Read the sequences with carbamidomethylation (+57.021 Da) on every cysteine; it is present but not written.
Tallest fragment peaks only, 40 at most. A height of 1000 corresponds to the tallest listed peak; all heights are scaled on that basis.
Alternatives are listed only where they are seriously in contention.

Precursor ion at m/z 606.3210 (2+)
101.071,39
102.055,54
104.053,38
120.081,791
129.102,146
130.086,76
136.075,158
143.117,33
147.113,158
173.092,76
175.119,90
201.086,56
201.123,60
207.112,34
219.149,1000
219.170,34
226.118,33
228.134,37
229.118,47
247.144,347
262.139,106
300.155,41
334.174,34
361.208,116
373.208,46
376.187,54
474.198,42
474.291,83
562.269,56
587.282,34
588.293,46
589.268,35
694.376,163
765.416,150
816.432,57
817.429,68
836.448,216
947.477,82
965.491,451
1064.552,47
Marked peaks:
mz,ion
147.11,y1
262.14,y2
361.21,y3
474.29,y4
694.38,y6
765.42,y7
836.45,y8
965.49,y9
1064.55,y10
247.14,b2
376.19,b3
129.10,y1-H2O
130.09,y1-NH3
947.48,y9-H2O
219.15,a2
173.09,internal EA-CO
201.09,internal EA
201.12,internal VE-CO
229.12,internal VE
300.16,internal VEA
334.17,internal GYL
102.06,immonium E
120.08,immonium F
136.08,immonium Y
Candidate: FVEAAGYLVDK, probability 99%
Elemental formula: C57H86N12O17 | Calculated monoisotopic mass: 1210.6234 Da | Bond coverage: 9 of 10 | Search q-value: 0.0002 | Residues the ladder does not order: G6-Y7

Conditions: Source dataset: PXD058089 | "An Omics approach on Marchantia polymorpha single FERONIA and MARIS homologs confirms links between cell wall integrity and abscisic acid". Sample: Marchantia polymorpha. Conditions of this sample: run type: fraction series; material: thallus with rhizoids; pooled conditions: Tak-1, Tak-2, Mpfer-1, Mpmri-1; extract: strong cation exchange fractionation; fraction: SCX fraction 5. enzyme=trypsin. Recorded with HCD fragmentation (instrument: Q Exactive Plus).